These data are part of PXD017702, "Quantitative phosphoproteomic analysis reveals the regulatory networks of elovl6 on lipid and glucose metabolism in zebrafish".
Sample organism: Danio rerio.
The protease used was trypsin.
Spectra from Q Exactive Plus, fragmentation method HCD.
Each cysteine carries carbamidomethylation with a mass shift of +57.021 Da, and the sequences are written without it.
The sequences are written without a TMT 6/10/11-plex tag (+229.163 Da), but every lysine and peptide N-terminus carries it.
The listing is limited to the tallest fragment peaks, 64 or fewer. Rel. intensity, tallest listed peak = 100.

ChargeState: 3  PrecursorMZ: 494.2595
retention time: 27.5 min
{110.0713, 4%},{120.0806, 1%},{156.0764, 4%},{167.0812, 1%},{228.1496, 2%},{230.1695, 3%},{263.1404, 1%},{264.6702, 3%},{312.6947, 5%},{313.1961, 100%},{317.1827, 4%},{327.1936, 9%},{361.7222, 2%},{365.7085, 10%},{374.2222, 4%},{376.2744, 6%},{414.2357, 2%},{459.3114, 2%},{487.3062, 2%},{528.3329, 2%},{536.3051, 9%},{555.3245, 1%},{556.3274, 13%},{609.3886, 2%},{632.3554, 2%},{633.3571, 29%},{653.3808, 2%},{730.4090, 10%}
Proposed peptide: SGLS[+79.9663]PPPCK
Certainty: 0.99
PTMs: phosphorylation on S4 | Monoisotopic mass: 1479.7562 Da | Bond coverage: 7 of 8 | Residues the ladder does not order: S1-G2
Fragment ions:
| m/z | ion |
|---|---|
| 376.2744 | y1 +K |
| 536.3051 | y2 +C |
| 633.3571 | y3 +P |
| 317.1827 | y3++ |
| 730.4090 | y4 +P |
| 365.7085 | y4++ |
| 414.2357 | y5++ +P |
| 374.2222 | b2 +SG |
| 487.3062 | b3 +L |
| 556.3274 | b4-H3PO4 |
| 653.3808 | b5-H3PO4 |
| 459.3114 | a3 |
| 230.1695 | whole tag |